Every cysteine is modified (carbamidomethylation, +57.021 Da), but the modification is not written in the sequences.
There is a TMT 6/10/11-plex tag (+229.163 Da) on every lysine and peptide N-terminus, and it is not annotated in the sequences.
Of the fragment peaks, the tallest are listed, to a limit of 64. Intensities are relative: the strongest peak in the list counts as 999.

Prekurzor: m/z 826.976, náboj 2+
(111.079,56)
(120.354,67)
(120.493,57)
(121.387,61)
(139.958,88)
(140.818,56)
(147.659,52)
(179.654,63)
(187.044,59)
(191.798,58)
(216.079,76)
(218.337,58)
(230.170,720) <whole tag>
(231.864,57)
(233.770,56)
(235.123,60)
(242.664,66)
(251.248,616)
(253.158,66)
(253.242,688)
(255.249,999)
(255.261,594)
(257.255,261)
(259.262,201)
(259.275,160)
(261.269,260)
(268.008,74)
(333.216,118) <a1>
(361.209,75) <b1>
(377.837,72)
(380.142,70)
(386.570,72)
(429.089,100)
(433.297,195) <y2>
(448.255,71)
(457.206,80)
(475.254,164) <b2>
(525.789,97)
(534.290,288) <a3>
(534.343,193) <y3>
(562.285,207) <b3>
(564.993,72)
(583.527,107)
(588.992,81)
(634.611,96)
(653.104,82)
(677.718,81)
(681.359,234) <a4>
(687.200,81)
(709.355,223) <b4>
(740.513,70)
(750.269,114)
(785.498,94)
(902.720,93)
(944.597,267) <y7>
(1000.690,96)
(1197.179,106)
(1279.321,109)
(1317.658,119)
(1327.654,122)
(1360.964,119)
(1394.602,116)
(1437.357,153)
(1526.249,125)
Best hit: MNSFPLTVTGK
Probability: 0.99
Mods: only the fixed ones | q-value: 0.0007 | From protein: Medium-chain acyl-CoA ligase ACSF2, mitochondrial (A0A3Q2E2I4) | Position in protein: 584-594 | Peptide ends: one end was not made by the enzyme

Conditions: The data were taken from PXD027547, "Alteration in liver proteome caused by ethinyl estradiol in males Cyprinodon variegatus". Sample organism: Cyprinodon variegatus. Conditions of this sample: run type: fraction series; material: liver; sex: male; TMT mix: 5 ethinyl estradiol 100 ng/L pools and 5 solvent control (DMSO) pools; time: 7 days exposure. The protease used was trypsin. Data acquired on LTQ Orbitrap Elite.